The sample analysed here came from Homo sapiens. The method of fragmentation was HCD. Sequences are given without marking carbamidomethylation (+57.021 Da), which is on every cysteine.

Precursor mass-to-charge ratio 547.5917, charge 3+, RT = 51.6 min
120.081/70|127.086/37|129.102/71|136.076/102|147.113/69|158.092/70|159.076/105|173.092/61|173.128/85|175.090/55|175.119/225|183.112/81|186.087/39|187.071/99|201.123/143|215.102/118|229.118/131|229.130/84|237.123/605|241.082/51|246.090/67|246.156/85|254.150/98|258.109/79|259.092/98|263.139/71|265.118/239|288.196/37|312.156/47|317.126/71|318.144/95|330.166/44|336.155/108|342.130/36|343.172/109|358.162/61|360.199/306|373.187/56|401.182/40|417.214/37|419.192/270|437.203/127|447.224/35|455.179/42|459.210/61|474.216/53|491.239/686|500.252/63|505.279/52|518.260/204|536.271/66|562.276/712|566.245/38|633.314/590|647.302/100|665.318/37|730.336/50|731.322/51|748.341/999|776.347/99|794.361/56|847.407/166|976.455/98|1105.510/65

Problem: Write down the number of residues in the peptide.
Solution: 15 residues long.

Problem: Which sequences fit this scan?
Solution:
1. TYATVEEVDAAMNAR 99%

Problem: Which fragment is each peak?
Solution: 748.341 = y7, 562.276 = y5, 491.239 = y4, 237.123 = a2, 633.314 = y6, 360.199 = y3, 419.192 = b4-H2O, 265.118 = b2, 175.119 = y1, 518.260 = b5-H2O, 847.407 = y8, 201.123 = TV internal, 229.118 = VE internal, 437.203 = b4, 215.102 = VD internal, 343.172 = y3-NH3, 336.155 = b3, 159.076 = DA-CO internal, 136.076 = Y immonium, 647.302 = b6-H2O, 187.071 = DA internal, 776.347 = b7-H2O, 259.092 = EE internal, 976.455 = y9, 318.144 = b3-H2O, 246.156 = y2, 173.128 = TV-CO internal, 229.130 = y2-NH3, 183.112 = TV-H2O internal, 258.109 = DAA internal, 317.126 = AMN internal, 158.092 = y1-NH3, 246.090 = MN internal, 536.271 = b5, 358.162 = VEE internal, 173.092 = AT internal, 459.210 = TVEE internal, 794.361 = b7, 474.216 = y4-NH3, 241.082 = EE-H2O internal, 730.336 = y7-H2O, 312.156 = TVE-H2O internal, 330.166 = TVE internal, 186.087 = NA internal, 665.318 = b6

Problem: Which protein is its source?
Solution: Heterogeneous nuclear ribonucleoprotein A1 (HNRNPA1, P09651), residues 61 to 75; the same sequence is also encoded elsewhere (other genes: 1).

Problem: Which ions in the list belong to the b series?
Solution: b2, b3, b4, b5, b6 and b7.

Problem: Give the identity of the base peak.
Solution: That's y7 at m/z 748.341, in other words the last 7 residues (DAAMNAR), charge 1+.

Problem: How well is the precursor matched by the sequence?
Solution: The mass error is +1.3 ppm, as the calculated m/z is 547.5910.